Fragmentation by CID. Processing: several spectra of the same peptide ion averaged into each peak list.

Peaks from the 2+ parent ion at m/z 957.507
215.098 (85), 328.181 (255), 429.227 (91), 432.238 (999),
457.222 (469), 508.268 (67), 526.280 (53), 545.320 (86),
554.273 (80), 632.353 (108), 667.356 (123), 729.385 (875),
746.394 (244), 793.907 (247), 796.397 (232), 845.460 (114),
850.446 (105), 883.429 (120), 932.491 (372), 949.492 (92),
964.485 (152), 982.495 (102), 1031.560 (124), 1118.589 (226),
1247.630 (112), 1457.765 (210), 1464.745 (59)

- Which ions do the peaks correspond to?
  432.238 [y4], 545.320 [y5 +I], 632.353 [y6 +S], 746.394 [y7 +N], 845.460 [y8 +V], 932.491 [y9 +S], 1031.560 [y10 +V], 1118.589 [y11 +S], 1247.630 [y12 +E], 1457.765 [y14 +PL], 729.385 [y14²⁺], 793.907 [y15²⁺ +E], 850.446 [y16²⁺ +I], 215.098 [b2 +DV], 328.181 [b3 +I], 457.222 [b4 +E], 554.273 [b5 +P], 667.356 [b6 +L], 796.397 [b7 +E], 883.429 [b8 +S], 982.495 [b9 +V], 964.485 [b9-H2O], 1464.745 [b14-H2O], 429.227 [a4], 526.280 [a5]

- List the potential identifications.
  DVIEPLESVSVNSIPTSK
Chance of being right: 0.99
Competing matches: none in contention

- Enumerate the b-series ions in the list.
  b2, b3, b4, b5, b6, b7, b8 and b9.

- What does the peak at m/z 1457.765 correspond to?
  m/z 1457.765, ion y14, the last 14 residues (PLESVSVNSIPTSK), charge 1+.

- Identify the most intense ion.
  The m/z 432.238 peak is y4, meaning the last 4 residues (PTSK), charge 1+.